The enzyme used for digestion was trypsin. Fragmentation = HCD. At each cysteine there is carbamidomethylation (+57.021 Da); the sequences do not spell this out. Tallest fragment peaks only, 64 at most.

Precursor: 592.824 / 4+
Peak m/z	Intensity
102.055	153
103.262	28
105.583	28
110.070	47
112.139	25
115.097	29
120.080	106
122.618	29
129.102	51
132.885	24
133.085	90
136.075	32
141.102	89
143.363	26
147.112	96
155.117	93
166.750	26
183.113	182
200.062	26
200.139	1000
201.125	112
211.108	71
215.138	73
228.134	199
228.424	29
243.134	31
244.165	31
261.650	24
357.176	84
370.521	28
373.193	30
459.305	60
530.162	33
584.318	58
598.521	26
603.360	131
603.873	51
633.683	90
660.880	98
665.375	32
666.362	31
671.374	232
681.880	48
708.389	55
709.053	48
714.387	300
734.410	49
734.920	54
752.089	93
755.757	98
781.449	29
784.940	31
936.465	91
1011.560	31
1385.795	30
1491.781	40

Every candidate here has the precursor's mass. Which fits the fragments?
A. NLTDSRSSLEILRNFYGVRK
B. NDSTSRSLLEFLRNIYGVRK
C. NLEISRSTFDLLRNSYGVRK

C; NLEISRSTFDLLRNSYGVRK. Matching b and y ions: 5 for A, 3 for B and 12 for C.

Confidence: confident
Fragment matches:
m/z 200.139: a2
m/z 714.387: y18+++
m/z 671.374: y17+++
m/z 228.134: b2
m/z 183.113: internal-IS-H2O
m/z 102.055: imm. E
m/z 603.360: y10++
m/z 201.125: internal-IS
m/z 120.080: imm. F
m/z 660.880: y11++
m/z 147.112: y1
m/z 752.089: y19+++
m/z 633.683: y16+++
m/z 357.176: b3
m/z 215.138: internal-LE-CO
m/z 211.108: b2-NH3
m/z 459.305: y4
m/z 129.102: y1-H2O
m/z 734.410: y12++
m/z 136.075: imm. Y
m/z 243.134: internal-LE
m/z 784.940: y13++